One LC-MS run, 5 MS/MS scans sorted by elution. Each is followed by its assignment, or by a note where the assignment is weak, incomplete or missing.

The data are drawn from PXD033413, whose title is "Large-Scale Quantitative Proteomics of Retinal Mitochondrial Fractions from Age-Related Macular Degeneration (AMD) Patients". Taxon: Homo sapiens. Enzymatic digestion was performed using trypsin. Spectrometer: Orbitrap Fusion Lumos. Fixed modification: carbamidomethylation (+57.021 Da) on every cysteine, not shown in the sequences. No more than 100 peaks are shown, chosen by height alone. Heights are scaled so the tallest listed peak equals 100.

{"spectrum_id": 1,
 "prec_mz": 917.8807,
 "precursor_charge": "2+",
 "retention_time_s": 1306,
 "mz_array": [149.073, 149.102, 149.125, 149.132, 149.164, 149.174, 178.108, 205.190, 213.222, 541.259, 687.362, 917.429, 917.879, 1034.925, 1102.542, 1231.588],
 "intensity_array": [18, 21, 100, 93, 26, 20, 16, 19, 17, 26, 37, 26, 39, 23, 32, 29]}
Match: CPCDAETDQAPEGEKK
ID confidence: 0.60
Lower-ranked matches: another sequence or form (0.40)
Peak identities:
  541.259 int PEGEK
  687.362 y_6
  917.879 precursor(2+)
  1102.542 y_10
  1231.588 y_11

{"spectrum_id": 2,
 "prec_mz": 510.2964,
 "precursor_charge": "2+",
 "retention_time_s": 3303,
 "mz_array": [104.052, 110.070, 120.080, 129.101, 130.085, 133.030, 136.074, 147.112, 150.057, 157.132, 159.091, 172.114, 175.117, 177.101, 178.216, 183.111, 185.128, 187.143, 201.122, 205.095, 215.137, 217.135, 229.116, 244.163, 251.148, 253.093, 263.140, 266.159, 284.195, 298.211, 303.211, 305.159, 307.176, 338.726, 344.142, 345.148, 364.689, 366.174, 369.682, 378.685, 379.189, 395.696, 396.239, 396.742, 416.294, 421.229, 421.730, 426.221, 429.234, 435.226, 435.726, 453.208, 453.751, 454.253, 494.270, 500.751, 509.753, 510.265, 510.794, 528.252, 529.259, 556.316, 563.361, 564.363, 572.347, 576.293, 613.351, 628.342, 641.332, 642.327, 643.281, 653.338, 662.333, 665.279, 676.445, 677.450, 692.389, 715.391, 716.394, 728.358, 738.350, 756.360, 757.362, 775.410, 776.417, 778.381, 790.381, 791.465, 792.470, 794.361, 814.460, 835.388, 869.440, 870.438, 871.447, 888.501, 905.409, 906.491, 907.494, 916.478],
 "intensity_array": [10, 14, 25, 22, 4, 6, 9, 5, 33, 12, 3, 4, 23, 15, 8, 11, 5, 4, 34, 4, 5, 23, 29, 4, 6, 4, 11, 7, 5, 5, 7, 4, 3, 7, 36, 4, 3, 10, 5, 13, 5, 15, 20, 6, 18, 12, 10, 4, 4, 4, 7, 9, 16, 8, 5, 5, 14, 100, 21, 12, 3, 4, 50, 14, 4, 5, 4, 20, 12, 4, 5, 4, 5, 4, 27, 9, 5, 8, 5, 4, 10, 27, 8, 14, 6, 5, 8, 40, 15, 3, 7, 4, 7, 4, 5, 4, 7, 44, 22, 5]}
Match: LDDLFLKR
ID confidence: 0.99
Formula: C47H78N12O13
Peak identities:
  120.080 imm. F
  175.117 y_1
  201.122 a_2
  229.116 b_2
  303.211 y_2
  338.726 y_5(2+)
  344.142 b_3
  345.148 b_3+i
  396.239 y_6(2+)
  396.742 y_6(2+)+i
  416.294 y_3
  453.751 y_7(2+)
  454.253 y_7(2+)+i
  563.361 y_4
  564.363 y_4+i
  676.445 y_5
  677.450 y_5+i
  791.465 y_6
  792.470 y_6+i
  906.491 y_7
  907.494 y_7+i

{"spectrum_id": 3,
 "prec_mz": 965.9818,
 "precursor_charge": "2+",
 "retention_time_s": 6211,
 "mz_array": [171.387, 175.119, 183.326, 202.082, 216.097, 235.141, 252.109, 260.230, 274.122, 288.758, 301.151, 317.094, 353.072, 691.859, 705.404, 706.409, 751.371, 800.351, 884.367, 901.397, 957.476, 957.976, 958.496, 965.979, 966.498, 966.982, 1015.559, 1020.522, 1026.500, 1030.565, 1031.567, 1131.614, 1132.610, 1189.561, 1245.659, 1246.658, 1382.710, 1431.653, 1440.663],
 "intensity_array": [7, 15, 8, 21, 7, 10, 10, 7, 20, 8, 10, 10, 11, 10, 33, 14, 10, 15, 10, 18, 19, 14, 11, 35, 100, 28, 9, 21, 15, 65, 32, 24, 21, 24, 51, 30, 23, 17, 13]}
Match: LCFQHNTPLDAIAQFR
ID confidence: 0.90
Formula: C86H131N25O24S
Peak identities:
  175.119 y_1
  216.097 int NT
  252.109 int HN
  274.122 b_2
  691.859 y_12(2+)
  705.404 y_6
  706.409 y_6+i
  800.351 b_6
  884.367 b_7-17
  901.397 b_7
  957.476 precursor-17(2+)
  957.976 precursor-17(2+)+i
  965.979 precursor(2+)
  1030.565 y_9
  1031.567 y_9+i
  1131.614 y_10
  1132.610 y_10+i
  1245.659 y_11
  1246.658 y_11+i
  1382.710 y_12

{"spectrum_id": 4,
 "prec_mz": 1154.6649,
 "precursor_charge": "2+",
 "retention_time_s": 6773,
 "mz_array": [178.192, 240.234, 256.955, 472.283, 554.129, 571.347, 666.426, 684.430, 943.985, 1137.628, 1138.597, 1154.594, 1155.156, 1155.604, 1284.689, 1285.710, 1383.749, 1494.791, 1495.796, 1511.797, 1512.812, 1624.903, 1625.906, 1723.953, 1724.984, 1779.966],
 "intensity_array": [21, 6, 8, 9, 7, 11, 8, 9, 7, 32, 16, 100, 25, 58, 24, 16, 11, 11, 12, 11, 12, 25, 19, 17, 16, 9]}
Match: LLTSGIVIQVFPLHDSEALKK
ID confidence: 0.90
Formula: C107H178N26O30
Peak identities:
  472.283 b_5
  571.347 y_5-17
  666.426 b_7-18
  684.430 b_7
  1137.628 y_10
  1284.689 y_11
  1383.749 y_12
  1494.791 y_13-17
  1495.796 y_13-17+i
  1511.797 y_13
  1512.812 y_13+i
  1624.903 y_14
  1625.906 y_14+i
  1723.953 y_15

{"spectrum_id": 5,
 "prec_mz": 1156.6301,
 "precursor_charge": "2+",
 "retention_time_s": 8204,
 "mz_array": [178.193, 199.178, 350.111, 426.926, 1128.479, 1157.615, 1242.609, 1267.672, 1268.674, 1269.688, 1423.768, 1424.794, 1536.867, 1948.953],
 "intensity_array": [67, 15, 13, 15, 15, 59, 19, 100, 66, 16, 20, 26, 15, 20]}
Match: SEILLGYLGVPAASSAGVNGALPR
ID confidence: 0.60
Lower-ranked matches: another sequence or form (0.40)
Peak identities:
  1267.672 y_14
  1268.674 y_14+i
  1269.688 y_14+2i
  1423.768 y_16
  1536.867 y_17